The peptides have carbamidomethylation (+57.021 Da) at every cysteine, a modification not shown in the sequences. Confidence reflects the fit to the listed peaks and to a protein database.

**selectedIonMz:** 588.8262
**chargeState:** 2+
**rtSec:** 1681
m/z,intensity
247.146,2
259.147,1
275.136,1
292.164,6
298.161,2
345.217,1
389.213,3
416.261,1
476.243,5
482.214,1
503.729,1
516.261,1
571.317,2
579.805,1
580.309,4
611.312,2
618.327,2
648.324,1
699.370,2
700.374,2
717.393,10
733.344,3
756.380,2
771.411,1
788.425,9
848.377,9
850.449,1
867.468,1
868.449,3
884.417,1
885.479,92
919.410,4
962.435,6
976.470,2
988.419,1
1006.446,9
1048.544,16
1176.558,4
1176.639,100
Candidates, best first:
1. KYPAQLSGGQK [0.99]
Modified residues: none
Calculated monoisotopic mass: 1175.6299 Da
Precursor mass error: +6.8 ppm
Share of listed intensity explained: 82%
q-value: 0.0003
Neutral mass: 1175.638 Da
Residues whose order the peaks leave open: Q5-L6, G8-K11
Ion assignments: p = 1176.639, y9 = 885.479, y10 = 1048.544, y7 = 717.393, b7 = 788.425, b2 = 292.164, y5 = 476.243, p-NH3++ = 580.309, y9-NH3 = 868.449, b3 = 389.213, y7-NH3 = 700.374, y7-H2O = 699.370, y6-H2O = 571.317, y9-H2O = 867.468, b7-NH3 = 771.411, p-H2O++ = 579.805, b2-NH3 = 275.136, y10-NH3++ = 516.261

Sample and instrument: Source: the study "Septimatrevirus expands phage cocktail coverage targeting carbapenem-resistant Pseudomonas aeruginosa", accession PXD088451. Protein digestion was performed with trypsin. Data acquired on timsTOF HT.